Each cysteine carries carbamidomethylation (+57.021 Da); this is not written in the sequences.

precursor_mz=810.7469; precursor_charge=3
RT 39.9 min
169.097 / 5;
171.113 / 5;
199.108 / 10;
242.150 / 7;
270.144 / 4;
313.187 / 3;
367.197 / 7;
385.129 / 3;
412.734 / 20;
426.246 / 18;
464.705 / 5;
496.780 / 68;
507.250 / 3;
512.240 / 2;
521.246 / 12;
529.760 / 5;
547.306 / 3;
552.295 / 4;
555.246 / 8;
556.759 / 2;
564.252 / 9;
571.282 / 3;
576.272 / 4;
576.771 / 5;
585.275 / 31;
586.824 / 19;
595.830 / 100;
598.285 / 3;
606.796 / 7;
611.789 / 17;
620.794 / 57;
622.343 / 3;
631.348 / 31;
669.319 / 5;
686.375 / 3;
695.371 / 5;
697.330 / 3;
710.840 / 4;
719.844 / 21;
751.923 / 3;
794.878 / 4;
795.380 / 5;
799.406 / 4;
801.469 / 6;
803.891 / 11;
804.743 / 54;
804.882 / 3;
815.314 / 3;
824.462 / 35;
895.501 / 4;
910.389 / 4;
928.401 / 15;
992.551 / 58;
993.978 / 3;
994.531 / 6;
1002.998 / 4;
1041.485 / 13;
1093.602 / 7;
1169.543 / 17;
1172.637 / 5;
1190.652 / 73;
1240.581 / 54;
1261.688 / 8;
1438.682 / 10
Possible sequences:
1) SCHPTMTILQAPTPAPSTIPGPR (confident, 99%)
Error: -0.3 ppm | Share of listed intensity explained: 93% | Observed mass: 2429.219 Da | Order taken from the database: S1-H3, P4-T7, P16-I19, P20-R23
Ion assignments:
* 169.097 = AP internal
* 171.113 = PT-28 internal
* 199.108 = PT internal
* 242.150 = LQ internal
* 270.144 = APT internal
* 313.187 = LQA internal
* 367.197 = APTP internal
* 385.129 = b3
* 412.734 = y8^2
* 426.246 = y4
* 464.705 = b8^2
* 496.780 = y10^2
* 512.240 = b9-18^2
* 521.246 = b9^2
* 547.306 = y11^2
* 576.272 = b10-18^2
* 576.771 = b10-18^2 iso1
* 585.275 = b10^2
* 586.824 = y12-18^2
* 595.830 = y12^2
* 611.789 = b11-18^2
* 620.794 = b11^2
* 622.343 = y13-18^2
* 631.348 = y13^2
* 669.319 = b12^2
* 686.375 = y14-18^2
* 695.371 = y14^2
* 710.840 = b13-18^2
* 719.844 = b13^2
* 751.923 = y15^2
* 794.878 = b15-18^2
* 795.380 = b15-17^2
* 803.891 = b15^2
* 804.743 = precursor-18^3
* 815.314 = b7
* 824.462 = y8
* 895.501 = y9
* 910.389 = b8-18
* 928.401 = b8
* 992.551 = y10
* 1002.998 = b19^2
* 1041.485 = b9
* 1093.602 = y11
* 1169.543 = b10
* 1172.637 = y12-18
* 1190.652 = y12
* 1240.581 = b11
* 1261.688 = y13
* 1438.682 = b13

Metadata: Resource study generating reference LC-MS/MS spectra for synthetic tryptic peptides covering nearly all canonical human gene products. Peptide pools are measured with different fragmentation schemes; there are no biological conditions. Sample conditions: run type: standard. Frag. method: HCD. No biological sample was used; the peptides were synthesised.